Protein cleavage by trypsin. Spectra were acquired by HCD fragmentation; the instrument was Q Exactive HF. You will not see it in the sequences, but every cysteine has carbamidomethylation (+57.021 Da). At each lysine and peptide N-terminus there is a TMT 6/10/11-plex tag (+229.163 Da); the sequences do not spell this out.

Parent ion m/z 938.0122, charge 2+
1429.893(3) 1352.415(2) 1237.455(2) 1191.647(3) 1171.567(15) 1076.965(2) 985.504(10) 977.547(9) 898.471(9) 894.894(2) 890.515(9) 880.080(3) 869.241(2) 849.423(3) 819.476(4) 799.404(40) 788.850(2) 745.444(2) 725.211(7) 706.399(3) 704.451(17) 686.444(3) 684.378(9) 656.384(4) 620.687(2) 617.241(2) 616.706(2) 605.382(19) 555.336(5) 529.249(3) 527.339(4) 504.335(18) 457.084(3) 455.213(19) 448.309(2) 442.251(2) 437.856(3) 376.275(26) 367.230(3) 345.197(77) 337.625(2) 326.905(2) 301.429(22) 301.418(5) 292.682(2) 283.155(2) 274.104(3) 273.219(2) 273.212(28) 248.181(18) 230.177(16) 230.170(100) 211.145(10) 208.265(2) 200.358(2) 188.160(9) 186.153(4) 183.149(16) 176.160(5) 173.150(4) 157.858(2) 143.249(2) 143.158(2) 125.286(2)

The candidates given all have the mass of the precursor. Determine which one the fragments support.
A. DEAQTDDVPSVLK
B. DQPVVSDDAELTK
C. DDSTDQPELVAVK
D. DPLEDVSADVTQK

Choice D (DPLEDVSADVTQK).

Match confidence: 0.99
Peak labels: 183.149 internal PL-CO; 211.145 internal PL; 230.170 whole tag; 274.104 internal SAD; 345.197 b1; 376.275 y1; 442.251 b2; 455.213 internal PLED; 504.335 y2; 527.339 a3; 555.336 b3; 605.382 y3; 656.384 a4; 684.378 b4; 686.444 y4-H2O; 704.451 y4; 799.404 b5; 819.476 y5; 890.515 y6; 898.471 b6; 977.547 y7; 985.504 b7; 1171.567 b9; 1191.647 y9